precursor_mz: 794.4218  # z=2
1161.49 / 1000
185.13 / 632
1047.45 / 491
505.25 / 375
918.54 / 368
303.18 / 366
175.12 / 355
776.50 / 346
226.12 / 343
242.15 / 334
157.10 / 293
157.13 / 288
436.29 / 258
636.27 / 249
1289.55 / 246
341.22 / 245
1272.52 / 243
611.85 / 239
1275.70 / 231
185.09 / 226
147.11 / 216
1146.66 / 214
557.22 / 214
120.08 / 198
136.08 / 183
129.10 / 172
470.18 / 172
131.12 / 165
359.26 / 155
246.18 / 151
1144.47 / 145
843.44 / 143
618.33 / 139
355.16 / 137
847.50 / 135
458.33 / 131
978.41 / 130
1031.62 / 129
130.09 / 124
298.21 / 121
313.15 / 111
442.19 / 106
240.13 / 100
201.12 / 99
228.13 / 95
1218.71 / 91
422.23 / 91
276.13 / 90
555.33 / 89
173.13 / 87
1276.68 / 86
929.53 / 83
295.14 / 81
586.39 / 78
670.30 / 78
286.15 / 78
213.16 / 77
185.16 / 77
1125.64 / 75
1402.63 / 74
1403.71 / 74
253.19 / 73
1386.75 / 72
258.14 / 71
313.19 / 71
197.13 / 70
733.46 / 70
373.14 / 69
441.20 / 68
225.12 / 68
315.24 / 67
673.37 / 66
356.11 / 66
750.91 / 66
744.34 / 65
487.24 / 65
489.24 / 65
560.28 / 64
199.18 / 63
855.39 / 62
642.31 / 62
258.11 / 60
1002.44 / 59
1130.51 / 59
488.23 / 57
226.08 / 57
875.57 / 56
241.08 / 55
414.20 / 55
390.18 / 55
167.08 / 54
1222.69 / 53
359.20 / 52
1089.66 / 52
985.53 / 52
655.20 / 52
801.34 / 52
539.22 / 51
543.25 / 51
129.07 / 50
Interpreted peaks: 147.11 is y1+ +K | 246.18 is y2+ +V | 359.26 is y3+ +L | 458.33 is y4+ +V | 586.39 is y5+ +Q | 733.46 is y6+ +F | 847.50 is y7+ +N | 918.54 is y8+ +A | 1031.62 is y9+ +I | 1146.66 is y10+ +D | 1275.70 is y11+ +E | 750.91 is y13++ +PQ | 185.09 is b2+ +SP | 313.15 is b3+ +Q | 442.19 is b4+ +E | 557.22 is b5+ +D | 670.30 is b6+ +I | 855.39 is b8+ +AN | 1002.44 is b9+ +F | 1130.51 is b10+ +Q | 129.10 is y1-H2O+ | 130.09 is y1-NH3+ | 167.08 is b2-H2O+ | 295.14 is b3-H2O+ | 157.10 is a2+ | 414.20 is a4+ | 642.31 is a6+ | 341.22 is internal QVL | 355.16 is internal PQE | 373.14 is internal QED | 390.18 is internal NFQ | 470.18 is internal PQED | 489.24 is internal NFQV | 120.08 is imm F
Putative peptide: SPQEDIANFQVLVK - very strong
Elemental formula: C71H114N18O23 | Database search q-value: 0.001 | Protein: Solute carrier family 15 member 3 (SLC15A3, Q8IY34) | Protein positions: 302-315 | Organism: Homo sapiens | Observed mass: 1586.829 Da | Stretches of unproven order: none

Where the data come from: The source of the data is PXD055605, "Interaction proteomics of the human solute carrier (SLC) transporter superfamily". The sample was prepared from Homo sapiens. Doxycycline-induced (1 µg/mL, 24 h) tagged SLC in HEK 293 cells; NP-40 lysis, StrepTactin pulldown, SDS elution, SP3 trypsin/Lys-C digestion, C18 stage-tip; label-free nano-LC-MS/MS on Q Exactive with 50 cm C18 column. Sample details: strain: HEK 293 Jump In T-REx; material: cells; genotype: overexpression of strep-HA-tagged SLC15A3; treatment: doxycycline induction; dose: 1 µg/mL doxycycline; time: 24 h induction; medium: high-glucose DMEM with 10% FBS; extract: StrepTactin affinity purification. Proteolysis was carried out with trypsin. MS/MS on Q Exactive, fragmentation by HCD.